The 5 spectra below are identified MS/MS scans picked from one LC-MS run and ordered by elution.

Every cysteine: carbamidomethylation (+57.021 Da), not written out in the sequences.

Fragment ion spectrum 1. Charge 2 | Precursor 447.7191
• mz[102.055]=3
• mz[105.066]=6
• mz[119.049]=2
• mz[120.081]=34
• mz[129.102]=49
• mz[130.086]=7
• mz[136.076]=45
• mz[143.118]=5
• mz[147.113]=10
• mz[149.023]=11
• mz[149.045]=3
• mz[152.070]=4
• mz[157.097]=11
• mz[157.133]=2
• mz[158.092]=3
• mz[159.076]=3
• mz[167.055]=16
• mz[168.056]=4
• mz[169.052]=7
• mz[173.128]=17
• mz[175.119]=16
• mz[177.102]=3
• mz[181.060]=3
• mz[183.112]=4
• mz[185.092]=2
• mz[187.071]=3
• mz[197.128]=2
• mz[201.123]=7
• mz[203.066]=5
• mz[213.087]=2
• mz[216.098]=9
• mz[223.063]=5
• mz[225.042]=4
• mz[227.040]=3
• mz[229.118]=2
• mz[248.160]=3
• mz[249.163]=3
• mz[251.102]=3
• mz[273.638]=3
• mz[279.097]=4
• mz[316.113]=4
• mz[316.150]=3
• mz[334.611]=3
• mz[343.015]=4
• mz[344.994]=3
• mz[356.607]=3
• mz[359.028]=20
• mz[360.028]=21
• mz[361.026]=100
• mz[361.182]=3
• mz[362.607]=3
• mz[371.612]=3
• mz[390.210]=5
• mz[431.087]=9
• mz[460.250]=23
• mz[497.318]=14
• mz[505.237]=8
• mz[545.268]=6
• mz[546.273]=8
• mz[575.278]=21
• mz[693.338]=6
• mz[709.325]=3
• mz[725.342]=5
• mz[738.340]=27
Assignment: GVYDGLDR, 0.95
Interpreted peaks:
• mz[102.055]=3 ?
• mz[105.066]=6 ?
• mz[119.049]=2 ?
• mz[120.081]=34 ?
• mz[129.102]=49 a2
• mz[130.086]=7 ?
• mz[136.076]=45 imm Y
• mz[143.118]=5 ?
• mz[147.113]=10 ?
• mz[149.023]=11 ?
• mz[149.045]=3 ?
• mz[152.070]=4 ?
• mz[157.097]=11 b2
• mz[157.133]=2 ?
• mz[158.092]=3 y1-NH3
• mz[159.076]=3 ?
• mz[167.055]=16 ?
• mz[168.056]=4 ?
• mz[169.052]=7 ?
• mz[173.128]=17 ?
• mz[175.119]=16 y1
• mz[177.102]=3 ?
• mz[181.060]=3 ?
• mz[183.112]=4 ?
• mz[185.092]=2 ?
• mz[187.071]=3 ?
• mz[197.128]=2 ?
• mz[201.123]=7 ?
• mz[203.066]=5 ?
• mz[213.087]=2 ?
• mz[216.098]=9 ?
• mz[223.063]=5 ?
• mz[225.042]=4 ?
• mz[227.040]=3 ?
• mz[229.118]=2 ?
• mz[248.160]=3 ?
• mz[249.163]=3 ?
• mz[251.102]=3 ?
• mz[273.638]=3 ?
• mz[279.097]=4 ?
• mz[316.113]=4 ?
• mz[316.150]=3 ?
• mz[334.611]=3 ?
• mz[343.015]=4 ?
• mz[344.994]=3 ?
• mz[356.607]=3 ?
• mz[359.028]=20 ?
• mz[360.028]=21 ?
• mz[361.026]=100 ?
• mz[361.182]=3 ?
• mz[362.607]=3 ?
• mz[371.612]=3 ?
• mz[390.210]=5 ?
• mz[431.087]=9 ?
• mz[460.250]=23 y4
• mz[497.318]=14 ?
• mz[505.237]=8 ?
• mz[545.268]=6 ?
• mz[546.273]=8 ?
• mz[575.278]=21 y5
• mz[693.338]=6 ?
• mz[709.325]=3 ?
• mz[725.342]=5 ?
• mz[738.340]=27 y6

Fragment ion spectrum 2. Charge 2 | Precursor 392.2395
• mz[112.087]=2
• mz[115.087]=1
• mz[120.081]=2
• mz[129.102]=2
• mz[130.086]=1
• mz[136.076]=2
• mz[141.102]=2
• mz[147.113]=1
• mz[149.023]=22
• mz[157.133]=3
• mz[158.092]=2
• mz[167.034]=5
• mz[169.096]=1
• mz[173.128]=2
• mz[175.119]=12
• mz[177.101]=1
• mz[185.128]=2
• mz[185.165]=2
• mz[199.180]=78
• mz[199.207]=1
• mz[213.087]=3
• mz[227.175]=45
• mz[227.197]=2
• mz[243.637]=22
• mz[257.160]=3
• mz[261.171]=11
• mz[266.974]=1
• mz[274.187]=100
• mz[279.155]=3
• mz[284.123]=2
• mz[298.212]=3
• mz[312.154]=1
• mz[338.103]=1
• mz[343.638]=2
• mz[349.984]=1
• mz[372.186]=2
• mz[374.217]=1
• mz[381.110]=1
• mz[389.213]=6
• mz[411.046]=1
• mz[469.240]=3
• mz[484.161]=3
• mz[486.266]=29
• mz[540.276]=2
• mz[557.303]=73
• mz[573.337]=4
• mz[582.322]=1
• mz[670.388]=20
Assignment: LLAPDVR, 0.99
Interpreted peaks:
• mz[112.087]=2 imm R-NH3
• mz[115.087]=1 ?
• mz[120.081]=2 ?
• mz[129.102]=2 ?
• mz[130.086]=1 ?
• mz[136.076]=2 ?
• mz[141.102]=2 int. AP-CO
• mz[147.113]=1 ?
• mz[149.023]=22 ?
• mz[157.133]=3 int. LA-CO
• mz[158.092]=2 y1-NH3
• mz[167.034]=5 ?
• mz[169.096]=1 int. AP
• mz[173.128]=2 ?
• mz[175.119]=12 y1
• mz[177.101]=1 ?
• mz[185.128]=2 int. LA
• mz[185.165]=2 ?
• mz[199.180]=78 a2
• mz[199.207]=1 ?
• mz[213.087]=3 int. PD
• mz[227.175]=45 b2
• mz[227.197]=2 ?
• mz[243.637]=22 y4++
• mz[257.160]=3 y2-NH3
• mz[261.171]=11 ?
• mz[266.974]=1 ?
• mz[274.187]=100 y2
• mz[279.155]=3 y5++
• mz[284.123]=2 int. APD
• mz[298.212]=3 b3
• mz[312.154]=1 int. PDV
• mz[338.103]=1 ?
• mz[343.638]=2 ?
• mz[349.984]=1 ?
• mz[372.186]=2 y3-NH3
• mz[374.217]=1 ?
• mz[381.110]=1 ?
• mz[389.213]=6 y3
• mz[411.046]=1 ?
• mz[469.240]=3 y4-NH3
• mz[484.161]=3 ?
• mz[486.266]=29 y4
• mz[540.276]=2 y5-NH3
• mz[557.303]=73 y5
• mz[573.337]=4 ?
• mz[582.322]=1 ?
• mz[670.388]=20 y6

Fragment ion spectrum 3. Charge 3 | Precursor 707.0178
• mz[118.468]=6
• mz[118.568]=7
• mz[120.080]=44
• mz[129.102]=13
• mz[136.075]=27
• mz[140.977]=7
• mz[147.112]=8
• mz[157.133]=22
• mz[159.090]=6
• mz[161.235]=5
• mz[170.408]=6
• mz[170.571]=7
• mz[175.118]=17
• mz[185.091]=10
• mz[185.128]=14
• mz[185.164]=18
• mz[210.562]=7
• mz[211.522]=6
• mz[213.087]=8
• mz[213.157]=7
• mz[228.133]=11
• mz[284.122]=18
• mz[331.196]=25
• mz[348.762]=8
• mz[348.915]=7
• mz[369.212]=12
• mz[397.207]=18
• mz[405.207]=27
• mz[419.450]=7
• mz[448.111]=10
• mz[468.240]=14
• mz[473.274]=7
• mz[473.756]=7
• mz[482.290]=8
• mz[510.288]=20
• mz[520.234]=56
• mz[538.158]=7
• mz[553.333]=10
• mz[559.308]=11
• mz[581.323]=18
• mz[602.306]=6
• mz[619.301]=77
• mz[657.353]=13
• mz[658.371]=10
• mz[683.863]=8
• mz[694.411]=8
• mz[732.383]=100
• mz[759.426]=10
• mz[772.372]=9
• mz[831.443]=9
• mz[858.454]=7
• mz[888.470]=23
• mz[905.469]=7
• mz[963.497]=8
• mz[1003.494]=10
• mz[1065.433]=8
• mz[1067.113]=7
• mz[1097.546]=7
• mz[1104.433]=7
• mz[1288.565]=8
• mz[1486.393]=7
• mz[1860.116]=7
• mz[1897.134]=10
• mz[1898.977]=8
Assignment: ALPDALLFDCDGVLVDTER, 0.99
Interpreted peaks:
• mz[118.468]=6 ?
• mz[118.568]=7 ?
• mz[120.080]=44 imm F
• mz[129.102]=13 ?
• mz[136.075]=27 ?
• mz[140.977]=7 ?
• mz[147.112]=8 ?
• mz[157.133]=22 a2
• mz[159.090]=6 ?
• mz[161.235]=5 ?
• mz[170.408]=6 ?
• mz[170.571]=7 ?
• mz[175.118]=17 y1
• mz[185.091]=10 int. PD-CO
• mz[185.128]=14 b2
• mz[185.164]=18 int. VL-CO
• mz[210.562]=7 ?
• mz[211.522]=6 ?
• mz[213.087]=8 int. PD
• mz[213.157]=7 int. VL
• mz[228.133]=11 ?
• mz[284.122]=18 int. PDA
• mz[331.196]=25 ?
• mz[348.762]=8 ?
• mz[348.915]=7 ?
• mz[369.212]=12 a4
• mz[397.207]=18 b4
• mz[405.207]=27 y3
• mz[419.450]=7 ?
• mz[448.111]=10 int. DCDG
• mz[468.240]=14 b5
• mz[473.274]=7 ?
• mz[473.756]=7 ?
• mz[482.290]=8 ?
• mz[510.288]=20 int. PDALL
• mz[520.234]=56 y4
• mz[538.158]=7 int. FDCD
• mz[553.333]=10 a6
• mz[559.308]=11 ?
• mz[581.323]=18 b6
• mz[602.306]=6 ?
• mz[619.301]=77 y5
• mz[657.353]=13 int. PDALLF
• mz[658.371]=10 ?
• mz[683.863]=8 ?
• mz[694.411]=8 b7
• mz[732.383]=100 y6
• mz[759.426]=10 ?
• mz[772.372]=9 ?
• mz[831.443]=9 y7
• mz[858.454]=7 ?
• mz[888.470]=23 y8
• mz[905.469]=7 ?
• mz[963.497]=8 ?
• mz[1003.494]=10 y9
• mz[1065.433]=8 ?
• mz[1067.113]=7 ?
• mz[1097.546]=7 ?
• mz[1104.433]=7 ?
• mz[1288.565]=8 b12
• mz[1486.393]=7 ?
• mz[1860.116]=7 ?
• mz[1897.134]=10 ?
• mz[1898.977]=8 ?

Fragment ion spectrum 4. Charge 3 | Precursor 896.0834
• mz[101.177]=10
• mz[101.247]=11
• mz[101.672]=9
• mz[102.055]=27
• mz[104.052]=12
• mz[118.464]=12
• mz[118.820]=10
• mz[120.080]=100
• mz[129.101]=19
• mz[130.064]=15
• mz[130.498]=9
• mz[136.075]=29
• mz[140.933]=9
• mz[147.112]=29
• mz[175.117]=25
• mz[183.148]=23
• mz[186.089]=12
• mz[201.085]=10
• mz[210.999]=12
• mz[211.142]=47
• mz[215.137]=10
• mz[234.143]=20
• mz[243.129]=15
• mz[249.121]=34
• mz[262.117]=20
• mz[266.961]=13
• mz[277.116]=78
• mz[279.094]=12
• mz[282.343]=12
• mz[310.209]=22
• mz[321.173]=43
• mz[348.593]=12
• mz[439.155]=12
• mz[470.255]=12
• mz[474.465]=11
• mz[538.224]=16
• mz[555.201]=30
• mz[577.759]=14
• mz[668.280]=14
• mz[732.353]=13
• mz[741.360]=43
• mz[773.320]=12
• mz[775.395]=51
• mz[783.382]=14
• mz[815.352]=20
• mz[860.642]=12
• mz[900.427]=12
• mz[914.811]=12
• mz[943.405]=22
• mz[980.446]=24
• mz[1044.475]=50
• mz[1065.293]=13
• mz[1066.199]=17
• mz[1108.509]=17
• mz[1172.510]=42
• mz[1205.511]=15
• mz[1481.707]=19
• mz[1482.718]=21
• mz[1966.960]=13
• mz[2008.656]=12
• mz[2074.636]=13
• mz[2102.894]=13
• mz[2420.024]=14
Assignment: FEYDIFNFEPLVQTCM(ox)TTLSSK, 0.99
Interpreted peaks:
• mz[101.177]=10 ?
• mz[101.247]=11 ?
• mz[101.672]=9 ?
• mz[102.055]=27 imm E
• mz[104.052]=12 imm M
• mz[118.464]=12 ?
• mz[118.820]=10 ?
• mz[120.080]=100 imm F
• mz[129.101]=19 y1-H2O
• mz[130.064]=15 ?
• mz[130.498]=9 ?
• mz[136.075]=29 imm Y
• mz[140.933]=9 ?
• mz[147.112]=29 y1
• mz[175.117]=25 ?
• mz[183.148]=23 int. PL-CO
• mz[186.089]=12 ?
• mz[201.085]=10 ?
• mz[210.999]=12 ?
• mz[211.142]=47 int. PL
• mz[215.137]=10 int. TL
• mz[234.143]=20 y2
• mz[243.129]=15 ?
• mz[249.121]=34 a2
• mz[262.117]=20 int. FN
• mz[266.961]=13 ?
• mz[277.116]=78 b2
• mz[279.094]=12 int. YD
• mz[282.343]=12 ?
• mz[310.209]=22 int. PLV
• mz[321.173]=43 y3
• mz[348.593]=12 ?
• mz[439.155]=12 ?
• mz[470.255]=12 ?
• mz[474.465]=11 ?
• mz[538.224]=16 int. FNFE
• mz[555.201]=30 b4
• mz[577.759]=14 y10-H2O++
• mz[668.280]=14 b5
• mz[732.353]=13 y13-H2O++
• mz[741.360]=43 y13++
• mz[773.320]=12 ?
• mz[775.395]=51 ?
• mz[783.382]=14 y7
• mz[815.352]=20 b6
• mz[860.642]=12 ?
• mz[900.427]=12 ?
• mz[914.811]=12 ?
• mz[943.405]=22 y8
• mz[980.446]=24 ?
• mz[1044.475]=50 y9
• mz[1065.293]=13 ?
• mz[1066.199]=17 ?
• mz[1108.509]=17 ?
• mz[1172.510]=42 y10
• mz[1205.511]=15 b9
• mz[1481.707]=19 y13
• mz[1482.718]=21 y13 iso1
• mz[1966.960]=13 ?
• mz[2008.656]=12 ?
• mz[2074.636]=13 ?
• mz[2102.894]=13 ?
• mz[2420.024]=14 ?

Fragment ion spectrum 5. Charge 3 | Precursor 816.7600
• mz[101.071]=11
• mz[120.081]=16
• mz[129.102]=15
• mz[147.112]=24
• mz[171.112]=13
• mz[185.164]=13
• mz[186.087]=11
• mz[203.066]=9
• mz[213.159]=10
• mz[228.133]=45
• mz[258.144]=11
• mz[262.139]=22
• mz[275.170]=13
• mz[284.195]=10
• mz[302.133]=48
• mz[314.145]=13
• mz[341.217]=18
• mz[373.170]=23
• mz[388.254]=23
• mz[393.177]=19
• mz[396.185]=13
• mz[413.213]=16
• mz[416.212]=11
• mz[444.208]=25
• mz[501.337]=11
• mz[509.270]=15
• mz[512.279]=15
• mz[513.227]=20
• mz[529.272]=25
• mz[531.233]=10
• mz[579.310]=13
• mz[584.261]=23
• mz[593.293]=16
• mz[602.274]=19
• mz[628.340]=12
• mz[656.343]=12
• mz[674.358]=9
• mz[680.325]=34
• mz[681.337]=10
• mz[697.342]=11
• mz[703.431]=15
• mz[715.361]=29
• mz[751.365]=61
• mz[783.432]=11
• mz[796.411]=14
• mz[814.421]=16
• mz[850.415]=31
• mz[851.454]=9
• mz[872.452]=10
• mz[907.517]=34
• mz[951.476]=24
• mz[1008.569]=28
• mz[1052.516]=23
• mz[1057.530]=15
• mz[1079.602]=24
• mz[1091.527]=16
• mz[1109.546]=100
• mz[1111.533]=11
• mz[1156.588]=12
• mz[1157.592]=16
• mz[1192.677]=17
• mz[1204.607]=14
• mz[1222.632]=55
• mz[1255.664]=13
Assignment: SDVAASALVGAANVLGTTVASSLMDK, 0.99
Interpreted peaks:
• mz[101.071]=11 ?
• mz[120.081]=16 ?
• mz[129.102]=15 y1-H2O
• mz[147.112]=24 y1
• mz[171.112]=13 int. VA
• mz[185.164]=13 int. LV-CO
• mz[186.087]=11 int. AN
• mz[203.066]=9 b2
• mz[213.159]=10 int. LV
• mz[228.133]=45 ?
• mz[258.144]=11 int. VAS
• mz[262.139]=22 y2
• mz[275.170]=13 ?
• mz[284.195]=10 int. ALV
• mz[302.133]=48 b3
• mz[314.145]=13 int. GAAN
• mz[341.217]=18 ?
• mz[373.170]=23 b4
• mz[388.254]=23 ?
• mz[393.177]=19 y3
• mz[396.185]=13 ?
• mz[413.213]=16 ?
• mz[416.212]=11 a5
• mz[444.208]=25 b5
• mz[501.337]=11 ?
• mz[509.270]=15 ?
• mz[512.279]=15 ?
• mz[513.227]=20 b6-H2O
• mz[529.272]=25 ?
• mz[531.233]=10 b6
• mz[579.310]=13 ?
• mz[584.261]=23 b7-H2O
• mz[593.293]=16 y5
• mz[602.274]=19 b7
• mz[628.340]=12 ?
• mz[656.343]=12 ?
• mz[674.358]=9 ?
• mz[680.325]=34 y6
• mz[681.337]=10 ?
• mz[697.342]=11 b8-H2O
• mz[703.431]=15 ?
• mz[715.361]=29 b8
• mz[751.365]=61 y7
• mz[783.432]=11 ?
• mz[796.411]=14 b9-H2O
• mz[814.421]=16 b9
• mz[850.415]=31 ?
• mz[851.454]=9 ?
• mz[872.452]=10 ?
• mz[907.517]=34 ?
• mz[951.476]=24 y9
• mz[1008.569]=28 ?
• mz[1052.516]=23 y10
• mz[1057.530]=15 ?
• mz[1079.602]=24 ?
• mz[1091.527]=16 y11-H2O
• mz[1109.546]=100 y11
• mz[1111.533]=11 ?
• mz[1156.588]=12 ?
• mz[1157.592]=16 ?
• mz[1192.677]=17 ?
• mz[1204.607]=14 y12-H2O
• mz[1222.632]=55 y12
• mz[1255.664]=13 ?
Another precursor seems to contribute: INIFNAAQQGVVIATGFTTIIQK/3 at m/z 816.46, with 228.133 = b2 | 275.170 = y2 | 341.217 = b3 | 388.254 = y3 | 501.337 = y4 | 703.431 = y6 | 907.517 = y8 | 1008.569 = y9 | 1079.602 = y10

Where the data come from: Biological source: Marchantia polymorpha. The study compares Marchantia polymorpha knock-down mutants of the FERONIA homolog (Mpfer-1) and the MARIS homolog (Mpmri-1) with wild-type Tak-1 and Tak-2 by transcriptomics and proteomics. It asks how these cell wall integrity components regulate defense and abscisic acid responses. Conditions of this sample: run type: fraction series; material: thallus with rhizoids; pooled conditions: Tak-1, Tak-2, Mpfer-1, Mpmri-1; extract: strong cation exchange fractionation; fraction: SCX fraction 6. Cleaved with trypsin. The spectra come from Q Exactive Plus, and fragmentation was by HCD.